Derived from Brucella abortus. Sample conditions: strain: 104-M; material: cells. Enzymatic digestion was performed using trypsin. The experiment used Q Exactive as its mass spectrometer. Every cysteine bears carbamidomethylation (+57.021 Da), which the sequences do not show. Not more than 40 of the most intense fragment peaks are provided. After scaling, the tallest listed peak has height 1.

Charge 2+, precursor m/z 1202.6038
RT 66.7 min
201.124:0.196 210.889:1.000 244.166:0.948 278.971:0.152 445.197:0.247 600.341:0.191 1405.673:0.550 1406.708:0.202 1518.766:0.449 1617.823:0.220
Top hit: SLEDVDGAVINTNYALEAGLDPK (90%)
Monoisotopic mass: 2403.1805 Da; Precursor mass error: +5.2 ppm; Bond coverage: 7 of 22; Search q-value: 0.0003; From protein: Lipoprotein, YaeC family (BruAb1_2148, Q57A91); Position in protein: 180-202; Taxon: Brucella abortus; Observed mass: 2403.193 Da
Explained peaks:
- b2, 201.124
- y2, 244.166
- b4, 445.197
- y6, 600.341
- y13, 1405.673
- y14, 1518.766
- y15, 1617.823